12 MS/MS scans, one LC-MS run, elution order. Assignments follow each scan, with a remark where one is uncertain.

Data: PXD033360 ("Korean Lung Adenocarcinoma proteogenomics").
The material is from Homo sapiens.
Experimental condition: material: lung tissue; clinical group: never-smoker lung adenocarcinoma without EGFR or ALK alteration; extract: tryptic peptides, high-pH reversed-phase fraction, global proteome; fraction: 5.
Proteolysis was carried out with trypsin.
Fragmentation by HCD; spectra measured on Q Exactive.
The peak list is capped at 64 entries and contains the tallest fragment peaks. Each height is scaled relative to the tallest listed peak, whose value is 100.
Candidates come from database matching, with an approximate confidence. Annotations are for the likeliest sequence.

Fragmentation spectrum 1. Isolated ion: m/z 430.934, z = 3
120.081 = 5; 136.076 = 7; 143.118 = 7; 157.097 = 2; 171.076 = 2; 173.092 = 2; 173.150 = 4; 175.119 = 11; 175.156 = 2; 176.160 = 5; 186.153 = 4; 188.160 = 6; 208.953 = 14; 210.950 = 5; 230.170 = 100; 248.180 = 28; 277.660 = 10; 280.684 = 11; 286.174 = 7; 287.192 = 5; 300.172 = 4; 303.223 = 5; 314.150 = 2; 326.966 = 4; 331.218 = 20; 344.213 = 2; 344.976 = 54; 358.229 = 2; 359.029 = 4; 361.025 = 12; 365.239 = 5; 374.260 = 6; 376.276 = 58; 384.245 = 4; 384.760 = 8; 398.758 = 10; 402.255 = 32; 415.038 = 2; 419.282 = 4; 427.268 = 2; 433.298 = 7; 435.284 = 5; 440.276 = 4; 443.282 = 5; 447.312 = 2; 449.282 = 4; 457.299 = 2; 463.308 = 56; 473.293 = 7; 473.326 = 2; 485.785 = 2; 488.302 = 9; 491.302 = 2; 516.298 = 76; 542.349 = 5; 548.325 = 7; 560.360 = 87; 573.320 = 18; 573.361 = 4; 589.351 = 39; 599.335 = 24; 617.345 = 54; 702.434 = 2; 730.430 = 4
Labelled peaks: intact tag (230.170); y3²⁺ (280.684); a1 (303.223); b1 (331.218); a2 (374.260); y1 (376.276); b2-H2O (384.245); b2 (402.255); y2 (463.308); a3 (488.302); b3 (516.298); y3-H2O (542.349); y3 (560.360); a4 (589.351); b4-H2O (599.335); b4 (617.345); a5 (702.434); b5 (730.430)
Call: (+229.16)-TANTLPSK(+229.16) via the M+1 peak
Certainty: very high, 99%
Order not shown by the fragments: none

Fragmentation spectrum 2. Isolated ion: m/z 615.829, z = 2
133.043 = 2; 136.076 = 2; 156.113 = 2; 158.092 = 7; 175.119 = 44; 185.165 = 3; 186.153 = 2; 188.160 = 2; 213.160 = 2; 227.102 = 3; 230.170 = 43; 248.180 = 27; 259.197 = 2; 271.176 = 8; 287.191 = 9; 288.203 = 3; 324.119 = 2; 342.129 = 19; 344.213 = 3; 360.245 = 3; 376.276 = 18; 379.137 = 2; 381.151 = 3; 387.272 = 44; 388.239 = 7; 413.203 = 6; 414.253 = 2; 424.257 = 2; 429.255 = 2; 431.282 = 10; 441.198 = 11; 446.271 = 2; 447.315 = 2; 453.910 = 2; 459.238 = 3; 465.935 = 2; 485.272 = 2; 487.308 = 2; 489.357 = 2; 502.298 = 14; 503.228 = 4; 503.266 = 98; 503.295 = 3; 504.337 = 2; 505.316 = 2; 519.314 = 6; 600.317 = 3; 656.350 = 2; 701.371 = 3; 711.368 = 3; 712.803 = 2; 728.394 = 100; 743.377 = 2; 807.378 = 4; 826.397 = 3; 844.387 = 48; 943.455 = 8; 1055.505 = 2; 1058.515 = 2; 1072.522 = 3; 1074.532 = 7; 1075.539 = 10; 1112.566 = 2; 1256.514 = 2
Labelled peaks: y1-NH3 (158.092); y1 (175.119); internal-VI-CO (185.165); internal-VI (213.160); internal-PE (227.102); intact tag (230.170); a1 (259.197); y2-NH3 (271.176); b1 (287.191); y2 (288.203); internal-DPE-H2O (324.119); internal-DPE (342.129); a2 (360.245); y3 (387.272); b2 (388.239); internal-PEDV (441.198); y4-NH3 (485.272); y4 (502.298); b3 (503.266); b4 (600.317); y6-NH3 (711.368); y6 (728.394); y7-NH3 (826.397); b6 (844.387); b7 (943.455)
Call: (+229.16)-GTDPEDVIR
Certainty: very high, 99%
Order not shown by the fragments: none

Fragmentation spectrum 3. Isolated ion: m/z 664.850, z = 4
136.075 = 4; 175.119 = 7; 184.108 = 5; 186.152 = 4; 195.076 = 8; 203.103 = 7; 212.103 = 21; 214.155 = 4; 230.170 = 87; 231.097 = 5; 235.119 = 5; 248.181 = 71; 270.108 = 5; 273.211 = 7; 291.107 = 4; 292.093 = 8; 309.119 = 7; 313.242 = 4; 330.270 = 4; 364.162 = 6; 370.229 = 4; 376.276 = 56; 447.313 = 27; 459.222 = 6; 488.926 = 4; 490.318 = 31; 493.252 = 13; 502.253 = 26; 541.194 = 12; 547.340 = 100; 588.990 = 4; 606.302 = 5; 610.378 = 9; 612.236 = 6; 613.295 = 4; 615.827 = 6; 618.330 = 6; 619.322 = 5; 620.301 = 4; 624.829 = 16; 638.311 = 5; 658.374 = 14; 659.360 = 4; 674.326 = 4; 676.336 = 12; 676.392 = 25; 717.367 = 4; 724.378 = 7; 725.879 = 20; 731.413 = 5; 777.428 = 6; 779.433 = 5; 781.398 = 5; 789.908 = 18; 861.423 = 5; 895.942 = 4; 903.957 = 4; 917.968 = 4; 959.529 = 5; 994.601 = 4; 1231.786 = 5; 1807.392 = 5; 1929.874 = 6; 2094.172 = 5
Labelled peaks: intact tag (230.170); y1 (376.276); y2 (490.318); y3 (547.340); y4-H2O (658.374); y4-NH3 (659.360); b12-NH3²⁺ (717.367); b12²⁺ (725.879); y5 (777.428); b13-NH3²⁺ (781.398); b13²⁺ (789.908); b15²⁺ (903.957)
Call: (+229.16)-NPNASHSDSVLVQIDATEGNK(+229.16) via the M+2 peak
Certainty: high, 90%
Order not shown by the fragments: N1-V12, I14-D15, T17-E18

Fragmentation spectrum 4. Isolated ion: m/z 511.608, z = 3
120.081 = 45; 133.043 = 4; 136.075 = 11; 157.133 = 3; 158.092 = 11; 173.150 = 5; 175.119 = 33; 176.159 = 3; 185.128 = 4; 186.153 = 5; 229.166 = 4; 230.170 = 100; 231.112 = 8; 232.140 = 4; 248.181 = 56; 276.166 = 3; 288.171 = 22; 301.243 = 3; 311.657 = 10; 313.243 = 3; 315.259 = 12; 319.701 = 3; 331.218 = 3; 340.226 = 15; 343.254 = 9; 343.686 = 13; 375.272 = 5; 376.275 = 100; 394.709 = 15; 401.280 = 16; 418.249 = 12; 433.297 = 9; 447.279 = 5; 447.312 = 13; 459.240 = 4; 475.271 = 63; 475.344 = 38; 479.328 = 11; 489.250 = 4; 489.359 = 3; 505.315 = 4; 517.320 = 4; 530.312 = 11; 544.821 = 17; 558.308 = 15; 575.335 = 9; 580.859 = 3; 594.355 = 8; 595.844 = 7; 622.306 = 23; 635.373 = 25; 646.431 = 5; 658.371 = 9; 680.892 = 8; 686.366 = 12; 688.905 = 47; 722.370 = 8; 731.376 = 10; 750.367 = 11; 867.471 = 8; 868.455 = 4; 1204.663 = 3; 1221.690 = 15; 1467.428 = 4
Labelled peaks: immonium F (120.081); immonium C(cam) (133.043); intact tag (230.170); b1 (331.218); y1 (376.275); b2 (418.249); a3 (447.279); b3 (475.271); y2 (475.344); b4-CH4SO (558.308); b4 (622.306); y3 (635.373); b5-CH4SO (686.366); a5 (722.370); b5 (750.367)
Call: (+229.16)-TSGM(+15.99)QFC(+57.02)VK(+229.16) via the M+1 peak
Certainty: very high, 99%
Order not shown by the fragments: none

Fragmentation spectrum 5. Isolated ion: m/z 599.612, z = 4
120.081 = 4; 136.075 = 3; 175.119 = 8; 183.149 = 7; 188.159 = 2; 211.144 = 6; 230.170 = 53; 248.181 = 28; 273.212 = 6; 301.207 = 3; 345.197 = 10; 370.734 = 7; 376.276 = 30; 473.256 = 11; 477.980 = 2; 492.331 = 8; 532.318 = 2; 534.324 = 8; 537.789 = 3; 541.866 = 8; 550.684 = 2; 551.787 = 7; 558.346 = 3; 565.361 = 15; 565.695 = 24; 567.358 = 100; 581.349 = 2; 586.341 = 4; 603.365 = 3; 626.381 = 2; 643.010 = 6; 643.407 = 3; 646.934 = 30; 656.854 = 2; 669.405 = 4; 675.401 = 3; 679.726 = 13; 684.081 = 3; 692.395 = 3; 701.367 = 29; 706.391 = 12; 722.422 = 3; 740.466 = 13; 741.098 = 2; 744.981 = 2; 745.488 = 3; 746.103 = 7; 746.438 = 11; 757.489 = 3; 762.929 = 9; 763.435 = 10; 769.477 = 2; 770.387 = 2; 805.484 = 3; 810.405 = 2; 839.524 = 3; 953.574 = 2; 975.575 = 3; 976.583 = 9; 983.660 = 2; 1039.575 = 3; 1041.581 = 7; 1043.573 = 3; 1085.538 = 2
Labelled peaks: intact tag (230.170); b1 (345.197); y4-NH3²⁺ (370.734); y1 (376.276); b2 (473.256); y6²⁺ (492.331); y7²⁺ (541.866); b8²⁺ (551.787); a3 (558.346); y13³⁺ (565.361); y13³⁺ isotope (565.695); b3 (586.341); y3-NH3 (643.407); y9²⁺ (646.934); b10²⁺ (656.854); y16³⁺ (684.081); b4 (701.367); b11²⁺ (706.391); y4-NH3 (740.466); y11-NH3²⁺ (744.981); y11-NH3²⁺ isotope (745.488); y4 (757.489); b12²⁺ (762.929); b12²⁺ isotope (763.435); b5-H2O (770.387); y6 (983.660); b8-NH3 (1085.538)
Call: (+229.16)-DQLDSTGRPLVILPQRK(+229.16) via the M+1 peak
Certainty: very high, 99%
Order not shown by the fragments: S5-R8, P9-L10, P14-R16

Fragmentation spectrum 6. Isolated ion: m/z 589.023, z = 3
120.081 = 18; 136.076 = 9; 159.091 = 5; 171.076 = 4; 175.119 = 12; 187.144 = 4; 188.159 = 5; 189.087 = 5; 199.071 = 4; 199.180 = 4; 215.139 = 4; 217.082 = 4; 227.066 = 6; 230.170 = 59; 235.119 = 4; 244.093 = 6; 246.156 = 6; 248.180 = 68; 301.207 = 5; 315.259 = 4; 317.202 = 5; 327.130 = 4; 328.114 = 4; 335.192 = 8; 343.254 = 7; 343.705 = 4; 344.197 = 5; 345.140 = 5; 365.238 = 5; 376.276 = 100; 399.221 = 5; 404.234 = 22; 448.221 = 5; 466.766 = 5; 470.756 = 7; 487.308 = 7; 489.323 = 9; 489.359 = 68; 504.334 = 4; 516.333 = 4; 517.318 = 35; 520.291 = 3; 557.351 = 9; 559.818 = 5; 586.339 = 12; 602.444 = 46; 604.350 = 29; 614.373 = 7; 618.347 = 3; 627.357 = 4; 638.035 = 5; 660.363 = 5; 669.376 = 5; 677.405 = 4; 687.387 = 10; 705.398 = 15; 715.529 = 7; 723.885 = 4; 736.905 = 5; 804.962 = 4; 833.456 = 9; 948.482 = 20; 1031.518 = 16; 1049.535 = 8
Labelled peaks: internal-ST-H2O (171.076); internal-TL-CO (187.144); internal-ST (189.087); internal-DT-H2O (199.071); internal-TL (215.139); internal-DT (217.082); intact tag (230.170); internal-QD (244.093); b1 (317.202); internal-TQD-H2O (327.130); internal-TQD (345.140); y1 (376.276); b2 (404.234); a3 (489.323); y2 (489.359); b3 (517.318); b4-H2O (586.339); y3 (602.444); b4 (604.350); a5 (677.405); b5-H2O (687.387); b5 (705.398); y4 (715.529); b6 (833.456); b7 (948.482); b8-H2O (1031.518); b8 (1049.535)
Call: (+229.16)-SSLSTQDTLLIK(+229.16) via the M+1 peak
Certainty: very high, 99%
Order not shown by the fragments: none

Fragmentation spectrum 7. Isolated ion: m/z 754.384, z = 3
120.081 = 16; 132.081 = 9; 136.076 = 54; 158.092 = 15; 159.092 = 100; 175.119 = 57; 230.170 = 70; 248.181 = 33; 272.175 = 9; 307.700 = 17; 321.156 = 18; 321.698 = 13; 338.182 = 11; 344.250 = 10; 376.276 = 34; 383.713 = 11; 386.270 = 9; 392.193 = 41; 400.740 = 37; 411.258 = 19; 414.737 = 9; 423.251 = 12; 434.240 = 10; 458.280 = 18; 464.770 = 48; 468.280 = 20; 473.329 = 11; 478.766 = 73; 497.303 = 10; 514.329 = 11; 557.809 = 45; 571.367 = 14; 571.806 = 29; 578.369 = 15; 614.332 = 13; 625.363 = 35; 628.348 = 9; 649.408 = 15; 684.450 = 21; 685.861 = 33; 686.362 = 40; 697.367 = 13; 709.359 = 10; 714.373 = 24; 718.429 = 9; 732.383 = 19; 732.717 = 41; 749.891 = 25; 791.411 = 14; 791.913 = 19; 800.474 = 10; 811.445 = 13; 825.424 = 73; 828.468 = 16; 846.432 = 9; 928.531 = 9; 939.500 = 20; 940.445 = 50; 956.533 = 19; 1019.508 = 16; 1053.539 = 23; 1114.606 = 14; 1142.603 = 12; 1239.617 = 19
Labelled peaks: immonium Y (136.076); y1-NH3 (158.092); immonium W (159.092); y1 (175.119); intact tag (230.170); y2-NH3 (321.156); b3²⁺ (321.698); y2 (338.182); b1 (386.270); b4²⁺ (414.737); y3-NH3 (434.240); b5²⁺ (478.766); b2-NH3 (497.303); b2 (514.329); b6²⁺ (571.806); y4 (614.332); b3-NH3 (625.363); b7²⁺ (628.348); b8²⁺ (685.861); b8²⁺ isotope (686.362); y5-CH4SO (697.367); b9²⁺ (714.373); p-CH4SO³⁺ (732.383); p-CH4SO³⁺ isotope (732.717); b10²⁺ (749.891); a4 (800.474); b4-NH3 (811.445); y7-CH4SO (825.424); b4 (828.468); a5 (928.531); b5-NH3 (939.500); y8-CH4SO (940.445); b5 (956.533); y9-CH4SO (1053.539); a6 (1114.606); b6 (1142.603); y10-CH4SO (1239.617)
Call: (+229.16)-RQQWQWIDGAM(+15.99)YLYR via the M+2 peak
Certainty: very high, 99%
Order not shown by the fragments: Y12-L13

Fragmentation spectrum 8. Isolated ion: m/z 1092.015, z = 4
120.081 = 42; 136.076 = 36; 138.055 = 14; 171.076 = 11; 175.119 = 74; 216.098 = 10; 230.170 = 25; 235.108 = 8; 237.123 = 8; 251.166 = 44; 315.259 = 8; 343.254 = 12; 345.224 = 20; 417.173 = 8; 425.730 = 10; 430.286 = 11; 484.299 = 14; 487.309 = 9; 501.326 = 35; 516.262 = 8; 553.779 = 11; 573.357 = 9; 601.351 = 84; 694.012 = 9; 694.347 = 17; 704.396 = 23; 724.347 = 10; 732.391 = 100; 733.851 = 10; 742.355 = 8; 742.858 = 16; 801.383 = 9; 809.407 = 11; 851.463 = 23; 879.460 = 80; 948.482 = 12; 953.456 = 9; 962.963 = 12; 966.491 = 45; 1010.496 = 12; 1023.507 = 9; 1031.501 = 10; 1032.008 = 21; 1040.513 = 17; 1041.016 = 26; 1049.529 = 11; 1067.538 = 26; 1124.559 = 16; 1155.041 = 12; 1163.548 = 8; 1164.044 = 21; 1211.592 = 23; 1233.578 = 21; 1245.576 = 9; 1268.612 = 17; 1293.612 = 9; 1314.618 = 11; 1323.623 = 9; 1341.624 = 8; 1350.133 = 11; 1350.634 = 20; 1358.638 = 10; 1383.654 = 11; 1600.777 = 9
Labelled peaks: immonium F (120.081); immonium Y (136.076); y1 (175.119); internal-NT (216.098); intact tag (230.170); internal-FS (235.108); y4²⁺ (251.166); a1 (315.259); b1 (343.254); y7²⁺ (425.730); b2 (430.286); y4-NH3 (484.299); b3 (487.309); y4 (501.326); a4 (573.357); b4 (601.351); y18³⁺ (694.012); y12-H2O²⁺ (694.347); a5 (704.396); b5 (732.391); a6 (851.463); b6 (879.460); b7-H2O (948.482); b7 (966.491); y18-H2O²⁺ (1031.501); y18-NH3²⁺ (1032.008); y18²⁺ (1040.513); y18²⁺ isotope (1041.016); b8-H2O (1049.529); b8 (1067.538); b9 (1124.559); y20-NH3²⁺ (1155.041); y20²⁺ (1163.548); y20²⁺ isotope (1164.044); b10 (1211.592); b11 (1268.612); y23-NH3²⁺ (1314.618); y24-NH3²⁺ (1350.133); y24-NH3²⁺ isotope (1350.634); y24²⁺ (1358.638)
Call: (+229.16)-LSGNMFSTGSGNTYAYGVMDSGYRPNLSPEEAYDLGRR via the M+3 peak
Certainty: low, 60%
Could also be: (+229.16)-LSGNMFSTGSGNTYAYGVMDSGYRPN(+0.98)LSPEEAYDLGRR via the M+2 peak [very low, 20%]; (+229.16)-LSGNMFSTGSGN(+0.98)TYAYGVMDSGYRPNLSPEEAYDLGRR via the M+2 peak [very low, 10%]

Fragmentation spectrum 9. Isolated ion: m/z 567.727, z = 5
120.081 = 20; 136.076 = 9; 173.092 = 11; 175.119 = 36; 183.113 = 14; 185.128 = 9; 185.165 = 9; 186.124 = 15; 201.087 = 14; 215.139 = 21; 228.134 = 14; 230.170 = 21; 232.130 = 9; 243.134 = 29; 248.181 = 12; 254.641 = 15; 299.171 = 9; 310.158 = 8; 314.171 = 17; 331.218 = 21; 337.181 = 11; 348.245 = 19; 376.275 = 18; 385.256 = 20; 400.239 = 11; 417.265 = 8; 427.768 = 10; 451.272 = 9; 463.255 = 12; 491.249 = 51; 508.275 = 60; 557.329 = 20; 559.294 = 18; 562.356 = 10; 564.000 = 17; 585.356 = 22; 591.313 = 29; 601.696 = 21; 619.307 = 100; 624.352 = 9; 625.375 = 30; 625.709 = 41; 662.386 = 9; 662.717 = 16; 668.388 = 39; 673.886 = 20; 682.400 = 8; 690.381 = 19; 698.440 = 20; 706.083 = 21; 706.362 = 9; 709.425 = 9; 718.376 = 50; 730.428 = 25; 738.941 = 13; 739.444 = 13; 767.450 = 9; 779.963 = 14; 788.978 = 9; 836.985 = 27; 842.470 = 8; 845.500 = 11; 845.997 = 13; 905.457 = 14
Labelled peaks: internal-EA-CO (173.092); y1 (175.119); internal-AL (185.128); internal-EA (201.087); internal-LE-CO (215.139); internal-QV (228.134); intact tag (230.170); internal-LE (243.134); internal-ALN (299.171); internal-LEA (314.171); b1 (331.218); y3 (385.256); a2 (463.255); b2 (491.249); y14³⁺ (564.000); a3 (591.313); y15³⁺ (601.696); b3 (619.307); y10-NH3²⁺ (624.352); y16³⁺ (625.375); y16³⁺ isotope (625.709); y17³⁺ (668.388); y11-NH3²⁺ (673.886); y11²⁺ (682.400); a4 (690.381); y18³⁺ (706.083); b4 (718.376); y12-NH3²⁺ (730.428); y12²⁺ (738.941); y12²⁺ isotope (739.444); y13-NH3²⁺ (779.963); y14-NH3²⁺ (836.985); y14²⁺ (845.500); y14²⁺ isotope (845.997)
Call: (+229.16)-TC(+57.02)QVLEALNVLVNRPNIREPLR via the M+1 peak
Certainty: very high, 99%
Order not shown by the fragments: N9-V10, V12-E19, P20-L21

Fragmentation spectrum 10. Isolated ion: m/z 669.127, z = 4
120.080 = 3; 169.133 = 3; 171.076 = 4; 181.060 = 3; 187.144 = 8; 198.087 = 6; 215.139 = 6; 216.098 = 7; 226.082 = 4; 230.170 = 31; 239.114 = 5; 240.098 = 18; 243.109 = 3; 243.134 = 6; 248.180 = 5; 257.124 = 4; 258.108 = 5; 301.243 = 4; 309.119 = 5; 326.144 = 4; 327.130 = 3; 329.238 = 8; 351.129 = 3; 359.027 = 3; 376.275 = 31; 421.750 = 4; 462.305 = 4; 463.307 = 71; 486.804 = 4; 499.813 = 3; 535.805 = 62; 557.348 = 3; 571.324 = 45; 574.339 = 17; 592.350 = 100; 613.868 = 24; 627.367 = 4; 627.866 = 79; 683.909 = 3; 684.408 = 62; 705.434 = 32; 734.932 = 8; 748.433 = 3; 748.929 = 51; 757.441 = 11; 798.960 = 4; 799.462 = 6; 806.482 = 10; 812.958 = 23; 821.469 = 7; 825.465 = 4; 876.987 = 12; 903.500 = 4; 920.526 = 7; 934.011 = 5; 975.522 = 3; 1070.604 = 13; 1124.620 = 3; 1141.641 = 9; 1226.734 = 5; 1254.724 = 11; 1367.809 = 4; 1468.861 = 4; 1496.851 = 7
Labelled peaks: internal-TI-CO (187.144); internal-NT-H2O (198.087); internal-TI (215.139); internal-NT (216.098); intact tag (230.170); internal-EQ-H2O (240.098); internal-QN (243.109); internal-EL (243.134); internal-QQ (257.124); internal-EQ (258.108); a1 (301.243); b1 (329.238); y1 (376.275); b5²⁺ (421.750); y2 (463.307); b7²⁺ (535.805); b3 (557.348); b8²⁺ (571.324); y3-H2O (574.339); y3 (592.350); b9²⁺ (627.866); b10²⁺ (684.408); y4 (705.434); b11²⁺ (748.929); y5 (806.482); b12²⁺ (812.958); b5-NH3 (825.465); b13²⁺ (876.987); y6-NH3 (903.500); y6 (920.526); b14²⁺ (934.011); b15-H2O²⁺ (975.522); b7 (1070.604); b8-NH3 (1124.620); b8 (1141.641); a9 (1226.734); b9 (1254.724); b10 (1367.809); a11 (1468.861); b11 (1496.851)
Call: (+229.16)-VVERELDALLEQQNTIESK(+229.16) via the M+1 peak
Certainty: very high, 99%
Order not shown by the fragments: V2-E3, R4-E5, L6-D7

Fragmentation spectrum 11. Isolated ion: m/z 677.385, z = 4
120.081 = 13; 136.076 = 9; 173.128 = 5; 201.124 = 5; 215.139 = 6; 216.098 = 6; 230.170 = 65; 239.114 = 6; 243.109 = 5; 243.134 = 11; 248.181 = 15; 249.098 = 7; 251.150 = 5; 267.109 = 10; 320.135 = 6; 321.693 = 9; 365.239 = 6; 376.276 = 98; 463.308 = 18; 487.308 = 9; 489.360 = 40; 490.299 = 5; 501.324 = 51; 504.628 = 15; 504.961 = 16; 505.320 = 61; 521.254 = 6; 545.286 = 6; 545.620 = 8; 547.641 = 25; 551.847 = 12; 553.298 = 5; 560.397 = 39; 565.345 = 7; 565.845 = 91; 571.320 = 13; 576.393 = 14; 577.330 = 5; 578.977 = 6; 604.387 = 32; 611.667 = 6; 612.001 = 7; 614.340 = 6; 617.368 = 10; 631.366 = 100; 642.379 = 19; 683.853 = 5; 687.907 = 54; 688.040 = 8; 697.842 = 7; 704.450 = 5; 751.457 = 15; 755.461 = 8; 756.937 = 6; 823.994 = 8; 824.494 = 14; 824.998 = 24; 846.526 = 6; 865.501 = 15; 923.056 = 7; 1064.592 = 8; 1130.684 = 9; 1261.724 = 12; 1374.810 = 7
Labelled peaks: immonium F (120.081); internal-LS-CO (173.128); internal-LS (201.124); intact tag (230.170); internal-HE-CO (239.114); internal-QN (243.109); internal-HE-H2O (249.098); internal-IH (251.150); internal-HE (267.109); y1 (376.276); y2-H2O (487.308); b5²⁺ (501.324); b9³⁺ (504.628); b9³⁺ isotope (504.961); y2 (505.320); b10³⁺ (547.641); b6²⁺ (565.845); b11³⁺ (571.320); y3 (604.387); b7²⁺ (631.366); b8²⁺ (687.907); y4 (751.457); y5 (865.501); y7 (1064.592); b6 (1130.684); b7 (1261.724); b8 (1374.810)
Call: (+229.16)-K(+229.16)LSVDEMIHEAQNFVEK(+229.16) via the M+2 peak
Certainty: high, 90%
Order not shown by the fragments: K1-D5

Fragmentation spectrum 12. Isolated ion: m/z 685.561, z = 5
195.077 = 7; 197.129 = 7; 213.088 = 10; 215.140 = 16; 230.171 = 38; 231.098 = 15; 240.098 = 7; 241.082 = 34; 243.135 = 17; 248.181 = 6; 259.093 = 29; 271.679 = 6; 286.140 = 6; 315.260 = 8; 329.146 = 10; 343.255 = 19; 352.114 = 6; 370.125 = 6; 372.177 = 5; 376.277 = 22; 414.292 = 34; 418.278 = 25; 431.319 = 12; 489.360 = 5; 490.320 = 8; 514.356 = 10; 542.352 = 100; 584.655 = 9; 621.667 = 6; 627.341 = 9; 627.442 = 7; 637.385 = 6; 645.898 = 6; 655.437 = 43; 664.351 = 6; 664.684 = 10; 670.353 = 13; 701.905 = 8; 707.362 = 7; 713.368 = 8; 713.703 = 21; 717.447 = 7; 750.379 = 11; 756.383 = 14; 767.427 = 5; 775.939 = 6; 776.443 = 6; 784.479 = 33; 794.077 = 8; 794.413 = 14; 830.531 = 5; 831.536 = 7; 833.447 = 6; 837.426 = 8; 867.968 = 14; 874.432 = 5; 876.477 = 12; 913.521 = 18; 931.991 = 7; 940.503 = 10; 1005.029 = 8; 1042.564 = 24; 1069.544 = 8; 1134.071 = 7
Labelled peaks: internal-LE-CO (215.140); intact tag (230.171); internal-EE-CO (231.098); internal-EE-H2O (241.082); internal-LE (243.135); internal-EE (259.093); a1 (315.260); b1 (343.255); internal-LEE (372.177); y1 (376.277); b2 (414.292); y4²⁺ (418.278); a3 (514.356); b3 (542.352); y12³⁺ (584.655); y13³⁺ (627.341); a4 (627.442); y8-NH3²⁺ (637.385); y8²⁺ (645.898); b4 (655.437); y14³⁺ (670.353); y9-NH3²⁺ (701.905); y15³⁺ (713.368); y15³⁺ isotope (713.703); y16³⁺ (756.383); y10-NH3²⁺ (767.427); y10²⁺ (775.939); y10²⁺ isotope (776.443); b5 (784.479); y17³⁺ (794.077); y17³⁺ isotope (794.413); y12-NH3²⁺ (867.968); y12²⁺ (876.477); b6 (913.521); y13-NH3²⁺ (931.991); y13²⁺ (940.503); y14²⁺ (1005.029); b7 (1042.564); y15²⁺ (1069.544); y16²⁺ (1134.071)
Call: (+229.16)-IAQLEEELEEEQSNMELLNDRFRK(+229.16) via the M+2 peak
Certainty: very high, 99%
Order not shown by the fragments: S13-N14, M15-E16, L17-D20, R21-R23